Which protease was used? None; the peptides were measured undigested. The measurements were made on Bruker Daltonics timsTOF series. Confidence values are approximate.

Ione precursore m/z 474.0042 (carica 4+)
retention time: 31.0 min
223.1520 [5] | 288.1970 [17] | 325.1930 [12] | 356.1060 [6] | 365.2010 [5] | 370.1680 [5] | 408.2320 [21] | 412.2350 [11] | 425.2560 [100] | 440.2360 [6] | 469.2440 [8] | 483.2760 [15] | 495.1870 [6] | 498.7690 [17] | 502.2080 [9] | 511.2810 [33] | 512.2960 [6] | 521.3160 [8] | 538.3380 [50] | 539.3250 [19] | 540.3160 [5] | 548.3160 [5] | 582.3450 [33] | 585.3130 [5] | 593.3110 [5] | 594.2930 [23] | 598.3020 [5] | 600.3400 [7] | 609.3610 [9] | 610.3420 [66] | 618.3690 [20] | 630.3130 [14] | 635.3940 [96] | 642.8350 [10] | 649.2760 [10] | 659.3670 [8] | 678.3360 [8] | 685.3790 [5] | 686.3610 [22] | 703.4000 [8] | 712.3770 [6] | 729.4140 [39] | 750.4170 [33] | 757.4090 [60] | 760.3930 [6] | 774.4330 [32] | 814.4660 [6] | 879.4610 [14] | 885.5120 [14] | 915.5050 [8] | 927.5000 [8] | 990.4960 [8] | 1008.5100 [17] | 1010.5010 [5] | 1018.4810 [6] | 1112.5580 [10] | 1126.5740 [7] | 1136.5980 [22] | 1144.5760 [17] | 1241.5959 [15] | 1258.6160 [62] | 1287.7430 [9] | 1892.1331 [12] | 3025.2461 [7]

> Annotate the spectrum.
* 288.1970 = y(2)
* 325.1930 = b(3)
* 408.2320 = y(3)-NH3
* 425.2560 = y(3)
* 440.2360 = y(7)^2
* 483.2760 = a(4)
* 498.7690 = b(8)-H2O^2
* 502.2080 = internal KEED
* 511.2810 = b(4)
* 521.3160 = y(4)-NH3
* 538.3380 = y(4)
* 582.3450 = a(5)
* 593.3110 = b(5)-NH3
* 610.3420 = b(5)
* 618.3690 = y(5)-NH3
* 635.3940 = y(5)
* 678.3360 = b(11)^2
* 729.4140 = a(6)
* 750.4170 = y(6)
* 757.4090 = b(6)
* 814.4660 = internal PRWVFK
* 879.4610 = y(7)
* 885.5120 = b(7)
* 990.4960 = y(8)-H2O
* 1008.5100 = y(8)
* 1126.5740 = b(9)-NH3
* 1136.5980 = y(9)
* 1241.5959 = b(10)-NH3
* 1258.6160 = b(10)

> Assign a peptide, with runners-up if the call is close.
APRWVFKEEDPIHLR
Confidence: 99%

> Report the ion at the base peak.
Peak m/z 425.2560 -> y(3): the last 3 residues (HLR), charge 1+.

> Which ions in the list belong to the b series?
b3, b4, b5, b6, b7, b10 and b11.

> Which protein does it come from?
Low affinity immunoglobulin gamma Fc region receptor III-B (FCGR3B, O75015), residues 113 to 127 (not unique: other genes encoding it, 1).

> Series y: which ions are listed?
y2, y3, y4, y5, y6, y7, y8 and y9.